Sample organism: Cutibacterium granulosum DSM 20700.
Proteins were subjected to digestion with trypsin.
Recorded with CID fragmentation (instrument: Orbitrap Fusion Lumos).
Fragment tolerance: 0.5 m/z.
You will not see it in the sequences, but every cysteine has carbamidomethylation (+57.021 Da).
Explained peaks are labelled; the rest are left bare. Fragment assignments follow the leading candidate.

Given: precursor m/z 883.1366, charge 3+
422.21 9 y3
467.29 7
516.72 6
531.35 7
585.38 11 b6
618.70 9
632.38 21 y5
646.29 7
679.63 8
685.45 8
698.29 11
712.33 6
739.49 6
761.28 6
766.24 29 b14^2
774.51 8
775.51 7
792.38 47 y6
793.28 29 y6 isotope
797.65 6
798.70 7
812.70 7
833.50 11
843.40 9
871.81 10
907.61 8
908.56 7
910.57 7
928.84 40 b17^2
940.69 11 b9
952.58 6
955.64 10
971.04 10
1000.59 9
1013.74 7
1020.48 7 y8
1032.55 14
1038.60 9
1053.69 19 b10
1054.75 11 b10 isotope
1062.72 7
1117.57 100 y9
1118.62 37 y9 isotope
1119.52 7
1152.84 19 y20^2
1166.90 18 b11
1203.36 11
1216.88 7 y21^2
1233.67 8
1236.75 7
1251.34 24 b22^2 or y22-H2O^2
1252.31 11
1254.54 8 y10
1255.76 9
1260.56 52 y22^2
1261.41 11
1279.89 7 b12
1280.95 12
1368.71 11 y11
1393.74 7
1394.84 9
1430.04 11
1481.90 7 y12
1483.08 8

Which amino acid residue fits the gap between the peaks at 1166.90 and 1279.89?
The interval measures 112.99 and matches leucine or isoleucine (L/I), residue mass 113.08.

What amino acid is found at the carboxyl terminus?
Lysine (K).

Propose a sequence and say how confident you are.
KSQAGILELLLINHPLDCPICDK [confident, 99%]